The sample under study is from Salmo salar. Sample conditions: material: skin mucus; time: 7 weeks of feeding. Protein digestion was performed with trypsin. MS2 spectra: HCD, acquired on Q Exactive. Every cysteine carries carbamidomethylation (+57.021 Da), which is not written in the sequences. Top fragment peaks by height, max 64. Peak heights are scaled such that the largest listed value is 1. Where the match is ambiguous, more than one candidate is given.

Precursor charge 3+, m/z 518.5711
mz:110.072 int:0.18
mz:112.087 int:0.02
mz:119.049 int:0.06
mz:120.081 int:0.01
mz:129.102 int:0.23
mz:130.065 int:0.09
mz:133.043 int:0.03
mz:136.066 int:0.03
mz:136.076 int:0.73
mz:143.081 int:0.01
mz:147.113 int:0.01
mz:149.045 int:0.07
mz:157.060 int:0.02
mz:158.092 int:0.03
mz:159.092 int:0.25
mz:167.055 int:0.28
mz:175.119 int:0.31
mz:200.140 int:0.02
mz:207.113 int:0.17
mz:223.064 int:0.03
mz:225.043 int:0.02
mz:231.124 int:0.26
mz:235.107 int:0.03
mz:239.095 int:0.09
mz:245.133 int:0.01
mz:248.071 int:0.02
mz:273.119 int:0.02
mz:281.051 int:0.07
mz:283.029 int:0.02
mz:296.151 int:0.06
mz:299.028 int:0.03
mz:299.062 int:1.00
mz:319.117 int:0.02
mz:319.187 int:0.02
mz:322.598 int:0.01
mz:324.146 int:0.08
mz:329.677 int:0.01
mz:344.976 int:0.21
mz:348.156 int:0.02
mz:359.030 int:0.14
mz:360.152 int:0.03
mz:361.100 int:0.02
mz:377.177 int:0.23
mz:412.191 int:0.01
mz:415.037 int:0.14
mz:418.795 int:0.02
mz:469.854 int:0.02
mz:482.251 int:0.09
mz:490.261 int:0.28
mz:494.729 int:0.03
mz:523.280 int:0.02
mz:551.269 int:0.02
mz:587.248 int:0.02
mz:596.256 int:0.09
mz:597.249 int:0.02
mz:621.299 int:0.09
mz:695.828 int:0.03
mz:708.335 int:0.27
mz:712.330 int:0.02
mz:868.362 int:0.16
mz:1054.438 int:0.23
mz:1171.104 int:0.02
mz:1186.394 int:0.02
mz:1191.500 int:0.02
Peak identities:
110.072  imm(H)
112.087  imm(R-NH3)
133.043  imm(C(cam))
136.076  imm(Y)
158.092  y1-NH3
159.092  imm(W)
175.119  y1
200.140  int(AK)
207.113  a2
235.107  b2
245.133  int(ML)
248.071  int(CS)
273.119  y2-NH3
296.151  int(HW-CO)
324.146  int(HW)
360.152  y3-NH3
377.177  y3
482.251  b4-H2O
490.261  y4
523.280  int(AKHW)
587.248  y9-H2O++
596.256  y9++
621.299  y5
695.828  y11++
708.335  y6
868.362  y7
1054.438  y8
1191.500  y9
Peptide: YAKHWCSMLSDR, 0.99
PTMs: only the fixed ones
Formula: C67H100N20O19S2
Theoretical neutral mass: 1552.6915 Da
Mass error: -0.0 ppm
Explained intensity: 53%
Order taken from the database: S10-D11